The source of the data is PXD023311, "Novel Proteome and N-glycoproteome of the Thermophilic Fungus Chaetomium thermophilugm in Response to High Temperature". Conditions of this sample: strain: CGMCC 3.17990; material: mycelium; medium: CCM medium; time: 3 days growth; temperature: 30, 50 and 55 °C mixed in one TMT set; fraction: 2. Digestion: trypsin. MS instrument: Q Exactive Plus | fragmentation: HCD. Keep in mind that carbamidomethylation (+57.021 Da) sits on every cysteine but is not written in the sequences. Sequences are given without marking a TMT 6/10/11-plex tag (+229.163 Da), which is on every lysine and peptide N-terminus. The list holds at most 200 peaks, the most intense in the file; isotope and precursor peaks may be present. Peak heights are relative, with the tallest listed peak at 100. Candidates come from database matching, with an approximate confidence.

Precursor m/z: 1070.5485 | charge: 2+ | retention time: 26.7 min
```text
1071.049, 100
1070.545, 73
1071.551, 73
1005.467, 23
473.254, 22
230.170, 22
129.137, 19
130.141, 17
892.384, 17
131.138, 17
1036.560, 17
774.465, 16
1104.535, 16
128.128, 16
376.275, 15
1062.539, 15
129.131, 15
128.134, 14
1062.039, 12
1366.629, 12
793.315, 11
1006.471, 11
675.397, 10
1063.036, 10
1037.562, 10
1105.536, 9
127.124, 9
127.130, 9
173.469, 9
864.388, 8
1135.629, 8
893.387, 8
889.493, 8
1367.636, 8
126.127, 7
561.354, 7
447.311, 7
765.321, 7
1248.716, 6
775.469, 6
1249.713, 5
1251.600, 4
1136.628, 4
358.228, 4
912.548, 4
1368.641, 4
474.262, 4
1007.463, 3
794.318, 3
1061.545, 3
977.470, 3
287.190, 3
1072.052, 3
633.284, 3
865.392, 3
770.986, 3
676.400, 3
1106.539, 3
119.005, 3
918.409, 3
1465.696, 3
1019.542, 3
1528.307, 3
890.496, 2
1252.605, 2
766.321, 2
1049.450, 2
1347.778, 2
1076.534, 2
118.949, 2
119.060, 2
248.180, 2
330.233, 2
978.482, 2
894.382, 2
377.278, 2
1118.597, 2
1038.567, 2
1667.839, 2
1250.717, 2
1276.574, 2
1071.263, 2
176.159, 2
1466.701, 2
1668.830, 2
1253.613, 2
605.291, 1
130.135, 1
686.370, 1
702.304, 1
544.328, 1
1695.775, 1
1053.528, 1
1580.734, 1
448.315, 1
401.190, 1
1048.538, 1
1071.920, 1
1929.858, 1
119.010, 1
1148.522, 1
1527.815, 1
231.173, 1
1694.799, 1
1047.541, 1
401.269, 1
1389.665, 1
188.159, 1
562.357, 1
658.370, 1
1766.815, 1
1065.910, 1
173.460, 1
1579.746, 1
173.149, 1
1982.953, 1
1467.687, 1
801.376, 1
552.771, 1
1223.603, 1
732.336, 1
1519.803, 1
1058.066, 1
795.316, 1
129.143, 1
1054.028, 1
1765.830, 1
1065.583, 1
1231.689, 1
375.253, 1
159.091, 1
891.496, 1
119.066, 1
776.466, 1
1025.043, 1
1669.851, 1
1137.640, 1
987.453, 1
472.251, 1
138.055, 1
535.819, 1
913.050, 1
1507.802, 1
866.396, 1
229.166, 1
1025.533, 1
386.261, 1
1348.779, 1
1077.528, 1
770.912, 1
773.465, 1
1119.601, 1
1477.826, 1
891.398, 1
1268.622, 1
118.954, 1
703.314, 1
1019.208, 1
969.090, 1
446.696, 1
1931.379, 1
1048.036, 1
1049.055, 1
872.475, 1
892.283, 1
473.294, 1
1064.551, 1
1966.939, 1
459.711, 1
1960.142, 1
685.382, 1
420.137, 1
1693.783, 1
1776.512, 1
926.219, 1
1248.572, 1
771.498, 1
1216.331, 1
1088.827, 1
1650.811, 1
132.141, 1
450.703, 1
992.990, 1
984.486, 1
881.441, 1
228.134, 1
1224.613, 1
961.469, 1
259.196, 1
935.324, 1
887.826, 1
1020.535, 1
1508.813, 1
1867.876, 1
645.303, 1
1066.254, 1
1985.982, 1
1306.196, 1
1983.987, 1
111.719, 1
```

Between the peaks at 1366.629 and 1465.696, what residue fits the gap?
Gap 99.067: valine (V), residue mass 99.068.

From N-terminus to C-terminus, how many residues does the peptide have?
Peptide length = 15 residues.

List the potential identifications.
GADCCVLVFDVNNAK [99%]

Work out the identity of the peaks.
reporter ion at 126.127, reporter ion at 127.124, reporter ion at 127.130, reporter ion at 128.128, reporter ion at 128.134, reporter ion at 129.131, reporter ion at 129.137, reporter ion at 129.143, reporter ion at 130.135, reporter ion at 130.141, reporter ion at 131.138, reporter ion+i at 132.141, intact tag at 230.170, intact tag+i at 231.173, a1 at 259.196, b1 at 287.190, a2 at 330.233, b2 at 358.228, y1 at 376.275, y1+i at 377.278, int(CCV) at 420.137, y2 at 447.311, y2+i at 448.315, b3 at 473.254, b3+i at 474.262, y3-NH3 at 544.328, y3 at 561.354, y3+i at 562.357, a4 at 605.291, b4 at 633.284, y4-NH3 at 658.370, y4 at 675.397, y4+i at 676.400, a5 at 765.321, a5+i at 766.321, y5 at 774.465, y5+i at 775.469, y5+2i at 776.466, b5 at 793.315, b5+i at 794.318, b5+2i at 795.316, a6 at 864.388, a6+i at 865.392, a6+2i at 866.396, y6 at 889.493, y6+i at 890.496, y6+2i at 891.496, b6 at 892.384, b6+i at 893.387, b6+2i at 894.382, a7 at 977.470, b7-H2O at 987.453, b7 at 1005.467, b7+i at 1006.471, y7-NH3 at 1019.542, y7 at 1036.560, y7+i at 1037.562, y7+2i at 1038.567, precursor-H2O²⁺ at 1061.545, precursor-NH3²⁺ at 1062.039, precursor-NH3²⁺+i at 1062.539, precursor-NH3²⁺+2i at 1063.036, precursor²⁺ at 1070.545, precursor²⁺+i at 1071.049, precursor²⁺+2i at 1071.551, precursor²⁺+3i at 1072.052, a8 at 1076.534, a8+i at 1077.528, b8 at 1104.535, b8+i at 1105.536, b8+2i at 1106.539, y8-NH3 at 1118.597, y8-NH3+i at 1119.601, y8 at 1135.629, y8+i at 1136.628, y8+2i at 1137.640, a9 at 1223.603, a9+i at 1224.613, y9-NH3 at 1231.689, y9 at 1248.716, y9+i at 1249.713, y9+2i at 1250.717, b9 at 1251.600, b9+i at 1252.605, b9+2i at 1253.613, y10 at 1347.778, y10+i at 1348.779, b10 at 1366.629, b10+i at 1367.636, b10+2i at 1368.641, b11 at 1465.696, b11+i at 1466.701, y11 at 1507.802, y11+i at 1508.813, b12 at 1579.746, y12-NH3 at 1650.811, y12 at 1667.839, y12+i at 1668.830, b13 at 1693.783, b13+i at 1694.799, y13-NH3 at 1765.830

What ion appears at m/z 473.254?
mz=473.254; ion=b3; description=the first 3 residues (GAD), charge 1+

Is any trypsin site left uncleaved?
It has none.